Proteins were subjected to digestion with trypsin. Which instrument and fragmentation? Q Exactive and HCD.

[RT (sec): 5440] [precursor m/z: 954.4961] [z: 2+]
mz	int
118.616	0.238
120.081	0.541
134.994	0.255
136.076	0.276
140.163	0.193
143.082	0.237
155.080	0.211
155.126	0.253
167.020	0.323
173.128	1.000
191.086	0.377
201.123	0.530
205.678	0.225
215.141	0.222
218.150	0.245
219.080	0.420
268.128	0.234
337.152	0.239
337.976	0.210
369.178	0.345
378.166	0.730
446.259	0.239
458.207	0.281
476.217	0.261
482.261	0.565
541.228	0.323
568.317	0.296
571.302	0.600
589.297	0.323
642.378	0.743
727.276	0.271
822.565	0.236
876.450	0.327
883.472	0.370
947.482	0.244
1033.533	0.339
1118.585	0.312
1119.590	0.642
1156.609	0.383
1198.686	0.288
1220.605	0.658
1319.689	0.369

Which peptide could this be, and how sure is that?
#1 SMISGLVTTAASM[Oxidation]PVDIAK (prob. 99%)

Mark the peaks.
143.082 int(AA) | 191.086 a2 | 201.123 y2-NH3 | 218.150 y2 | 219.080 b2 | 446.259 y4 | 458.207 b5-H2O | 476.217 b5 | 571.302 b6-H2O | 589.297 b6 | 642.378 y6 | 876.450 y8 | 947.482 y9 | 1119.590 b12 | 1220.605 y12 | 1319.689 y13

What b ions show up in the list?
b2, b5, b6 and b12.